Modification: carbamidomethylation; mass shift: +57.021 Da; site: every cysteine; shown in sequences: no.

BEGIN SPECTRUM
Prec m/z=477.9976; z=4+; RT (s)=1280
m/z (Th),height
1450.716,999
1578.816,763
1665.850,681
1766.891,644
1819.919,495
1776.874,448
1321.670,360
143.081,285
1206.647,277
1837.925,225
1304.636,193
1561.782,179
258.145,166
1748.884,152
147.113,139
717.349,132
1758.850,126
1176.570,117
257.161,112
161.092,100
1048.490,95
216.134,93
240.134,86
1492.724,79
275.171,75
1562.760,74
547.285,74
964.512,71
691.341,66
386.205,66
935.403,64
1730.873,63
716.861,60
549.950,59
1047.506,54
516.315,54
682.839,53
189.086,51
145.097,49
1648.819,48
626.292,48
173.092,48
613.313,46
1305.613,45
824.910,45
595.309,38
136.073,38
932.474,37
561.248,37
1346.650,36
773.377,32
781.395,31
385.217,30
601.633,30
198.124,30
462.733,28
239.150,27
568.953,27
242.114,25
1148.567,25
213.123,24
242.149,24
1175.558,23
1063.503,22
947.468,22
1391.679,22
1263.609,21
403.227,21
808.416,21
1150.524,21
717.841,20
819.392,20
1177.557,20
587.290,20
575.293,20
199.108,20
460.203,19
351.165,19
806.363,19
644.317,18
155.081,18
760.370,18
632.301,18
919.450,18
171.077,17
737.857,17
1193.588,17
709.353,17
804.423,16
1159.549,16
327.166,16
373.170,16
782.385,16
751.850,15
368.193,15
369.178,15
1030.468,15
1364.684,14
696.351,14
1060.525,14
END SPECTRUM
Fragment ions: 147.113 [y1 +K], 275.171 [y2 +Q], 403.227 [y3 +Q], 516.315 [y4 +L], 808.416 [y6 +YE], 964.512 [y7 +R], 547.285 [y8++ +E], 1206.647 [y9 +L], 1321.670 [y10 +D], 1450.716 [y11 +E], 1578.816 [y12 +K], 1665.850 [y13 +S], 1766.891 [y14 +T], 1837.925 [y15 +A], 613.313 [y15+++], 143.081 [b2 +AA], 257.161 [y2-H2O], 258.145 [y2-NH3], 385.217 [y3-H2O], 386.205 [y3-NH3], 595.309 [y9-NH3++], 1304.636 [y10-NH3], 716.861 [y11-H2O++], 717.349 [y11-NH3++], 1561.782 [y12-NH3], 781.395 [y12-NH3++], 1648.819 [y13-NH3], 824.910 [y13-NH3++], 1748.884 [y14-H2O], 1819.919 [y15-H2O], 216.134 [a3], 145.097 [int(AT-CO)], 155.081 [int(AT-H2O)], 161.092 [int(TS-CO)], 171.077 [int(TS-H2O)], 173.092 [int(AT)], 189.086 [int(TS)], 242.149 [int(LQ)], 373.170 [int(KED)], 460.203 [int(SKED)], 136.073 [imm(Y)]
Match: AATSKEDLERYELQQK
Posterior probability: 99%
Modified residues: none; Molecular formula: C81H133N23O30; Calculated mass: 1907.9589 Da; Intensity explained: 74%; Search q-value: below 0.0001; Protein match: PEX19 protein (SMACR_05585, A0A8S8ZGQ8); Organism: Sordaria macrospora; Precursor neutral mass: 1907.961 Da; Order not fixed by the main ion series: Y11-E12

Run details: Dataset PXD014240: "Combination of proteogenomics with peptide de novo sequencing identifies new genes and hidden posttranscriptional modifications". organism=Sordaria macrospora. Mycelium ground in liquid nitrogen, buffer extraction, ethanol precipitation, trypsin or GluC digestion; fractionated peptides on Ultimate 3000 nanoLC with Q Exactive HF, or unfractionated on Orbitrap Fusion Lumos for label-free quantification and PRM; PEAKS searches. Experimental condition: strain: R19027 (wild type); genotype: wild type; genome: PRJNA391581; material: mycelium; time: 7 days; medium: BMM liquid medium; method: trypsin digestion, pH 8. Digested with trypsin.